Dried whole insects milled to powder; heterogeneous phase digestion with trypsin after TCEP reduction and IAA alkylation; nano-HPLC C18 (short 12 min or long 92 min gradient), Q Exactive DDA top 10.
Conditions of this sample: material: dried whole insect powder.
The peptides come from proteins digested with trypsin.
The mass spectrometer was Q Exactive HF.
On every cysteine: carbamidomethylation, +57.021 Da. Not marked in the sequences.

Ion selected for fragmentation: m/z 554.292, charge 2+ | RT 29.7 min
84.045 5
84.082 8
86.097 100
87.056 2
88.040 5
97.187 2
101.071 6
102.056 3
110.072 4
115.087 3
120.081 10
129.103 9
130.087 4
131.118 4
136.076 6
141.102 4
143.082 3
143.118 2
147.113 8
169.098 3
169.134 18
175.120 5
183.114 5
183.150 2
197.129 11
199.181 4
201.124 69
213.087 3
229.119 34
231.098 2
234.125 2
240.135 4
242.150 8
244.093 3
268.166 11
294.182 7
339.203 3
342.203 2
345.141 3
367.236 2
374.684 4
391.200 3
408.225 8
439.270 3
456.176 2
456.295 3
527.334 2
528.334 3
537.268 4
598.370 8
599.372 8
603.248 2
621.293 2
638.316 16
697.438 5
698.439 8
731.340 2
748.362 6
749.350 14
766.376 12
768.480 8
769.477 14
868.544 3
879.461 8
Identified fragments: 147.113 = y(1) +K, 294.182 = y(2) +F, 408.225 = y(3) +N, 537.268 = y(4) +E, 638.316 = y(5) +T, 766.376 = y(6) +Q, 879.461 = y(7) +I, 229.119 = b(2) +DL, 342.203 = b(3) +I, 129.103 = y(1)-18, 130.087 = y(1)-17, 391.200 = y(3)-17, 621.293 = y(5)-17, 748.362 = y(6)-18, 749.350 = y(6)-17, 374.684 = y(6)-18^2, 88.040 = a(1), 201.124 = a(2), 213.087 = internal TE-18, 231.098 = internal TE, 242.150 = internal IQ, 244.093 = internal EN, 345.141 = internal TEN, 84.045 = imm(E-18), 84.082 = imm(K-17), 86.097 = imm(L/I), 87.056 = imm(N), 101.071 = imm(Q), 102.056 = imm(E), 120.081 = imm(F)
Top hit: DLIQTENFK, almost certain, 99%
Calculated monoisotopic mass: 1106.5608 Da | Bond coverage: 7 of 8 | Protein match: Glycerol-3-phosphate dehydrogenase [NAD(+)] (Gpdh, O96558) | Location: 181-189 | Precursor neutral mass: 1106.569 Da | Order taken from the database: D1-L2